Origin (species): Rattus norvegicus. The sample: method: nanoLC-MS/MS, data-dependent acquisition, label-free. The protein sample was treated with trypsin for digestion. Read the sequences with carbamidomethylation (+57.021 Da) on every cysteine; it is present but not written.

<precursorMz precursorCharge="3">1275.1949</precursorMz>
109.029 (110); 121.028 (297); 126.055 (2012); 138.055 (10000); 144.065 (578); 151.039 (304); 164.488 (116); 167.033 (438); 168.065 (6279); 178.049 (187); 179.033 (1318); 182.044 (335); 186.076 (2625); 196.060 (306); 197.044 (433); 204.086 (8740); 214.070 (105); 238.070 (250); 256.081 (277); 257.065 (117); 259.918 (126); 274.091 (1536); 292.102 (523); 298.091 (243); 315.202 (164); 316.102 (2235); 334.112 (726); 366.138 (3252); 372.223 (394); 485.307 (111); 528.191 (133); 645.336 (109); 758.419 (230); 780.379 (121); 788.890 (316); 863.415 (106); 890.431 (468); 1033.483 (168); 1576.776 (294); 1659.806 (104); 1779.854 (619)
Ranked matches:
* KN[Glycan:HexNAc5Hex4NeuAc2]STLCDLCIGPAK with an M+1 precursor [highly likely, 90%]
Modified residues: an N-glycan of composition HexNAc5Hex4NeuAc2 on N2; Elemental formula: C151H252N26O83S2; Cleavages seen: 6 of 13; Observed mass: 3822.563 Da (M+1 peak); Stretches of unproven order: K1-L5, C6-D7, P12-K14
Peak identities: 315.20 is y3 | 372.22 is y4 | 485.31 is y5 | 645.34 is y6 | 758.42 is y7 | 1033.48 is y9 | 138.06 is ox HexNAc fragment | 144.07 is ox HexNAc fragment | 168.07 is ox HexNAc-2H2O | 186.08 is ox HexNAc-H2O | 204.09 is ox HexNAc | 274.09 is ox NeuAc-H2O | 292.10 is ox NeuAc | 366.14 is ox HexHexNAc | 528.19 is ox Hex2HexNAc | 788.89 is Y0^2 | 890.43 is Y1^2 | 1576.78 is Y0 | 1779.85 is Y1